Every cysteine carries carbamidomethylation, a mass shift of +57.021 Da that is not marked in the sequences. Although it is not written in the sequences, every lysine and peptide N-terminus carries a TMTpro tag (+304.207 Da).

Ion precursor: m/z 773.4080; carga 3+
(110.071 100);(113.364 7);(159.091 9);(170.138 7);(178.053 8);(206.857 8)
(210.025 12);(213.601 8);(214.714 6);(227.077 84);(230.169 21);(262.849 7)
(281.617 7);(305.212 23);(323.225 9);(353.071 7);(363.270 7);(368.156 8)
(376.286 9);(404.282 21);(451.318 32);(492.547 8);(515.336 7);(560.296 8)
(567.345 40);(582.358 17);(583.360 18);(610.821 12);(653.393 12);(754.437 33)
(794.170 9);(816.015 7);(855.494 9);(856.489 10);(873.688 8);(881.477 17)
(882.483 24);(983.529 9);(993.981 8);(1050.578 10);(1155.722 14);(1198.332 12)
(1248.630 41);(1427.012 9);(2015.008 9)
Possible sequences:
1. VYWQTHETNTTAMK (prob. 99%)
Modified residues: only the fixed ones
Chemical formula: C91[13C]14H162N22[15N]4O30S
Theoretical neutral mass: 2317.2022 Da
Precursor mass error: -0.0 ppm
Backbone bonds with an ion: 10 of 13
Observed mass: 2317.202 Da
Peak labels: 110.07 [imm(H)], 1248.63 [b7], 567.35 [b2], 754.44 [y4], 451.32 [y1], 305.21 [whole tag], 404.28 [b1], 582.36 [y2], 881.48 [b4], 653.39 [y3], 376.29 [a1], 159.09 [imm(W)], 855.49 [y5], 560.30 [b6^2+], 368.16 [internal-THE]

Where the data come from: Digest: trypsin. Which instrument? Orbitrap Exploris 480. The software merged each recognised isotope cluster into one peak at charge 1.